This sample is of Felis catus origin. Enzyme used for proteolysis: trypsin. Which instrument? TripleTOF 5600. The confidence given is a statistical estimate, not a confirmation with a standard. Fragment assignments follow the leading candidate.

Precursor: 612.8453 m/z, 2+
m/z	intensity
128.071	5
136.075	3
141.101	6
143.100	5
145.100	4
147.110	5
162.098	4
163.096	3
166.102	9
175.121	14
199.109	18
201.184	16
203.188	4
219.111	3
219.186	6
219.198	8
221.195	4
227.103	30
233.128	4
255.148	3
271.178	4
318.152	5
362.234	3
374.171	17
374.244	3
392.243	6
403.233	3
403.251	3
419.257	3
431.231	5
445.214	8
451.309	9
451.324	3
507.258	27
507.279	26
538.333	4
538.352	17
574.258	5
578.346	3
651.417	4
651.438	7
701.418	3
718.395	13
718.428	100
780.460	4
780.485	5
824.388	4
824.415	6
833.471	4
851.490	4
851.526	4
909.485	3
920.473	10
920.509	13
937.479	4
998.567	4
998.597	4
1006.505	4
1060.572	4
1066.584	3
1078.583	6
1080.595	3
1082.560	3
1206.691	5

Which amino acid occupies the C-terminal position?
Arginine, written R.

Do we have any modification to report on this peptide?
Yes. On the peptide: an iTRAQ 8-plex tag on the N-terminus.

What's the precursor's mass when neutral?
1223.676 Da. Working: subtract the proton mass 1.00728 from the m/z, then multiply by 2.

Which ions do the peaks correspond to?
- y1 +R, 175.12
- y6, 718.43
- y7 +D, 833.47
- b1 +(itraq8)-S, 392.24
- b2 +D, 507.28
- b5 +PYG, 824.42
- b6 +I, 937.48
- y2-NH3, 271.18
- internal-PYGI, 431.23
- immonium Y, 136.08

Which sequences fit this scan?
(itraq8)-SDPYGIIR, confident

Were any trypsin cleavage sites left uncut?
It has none.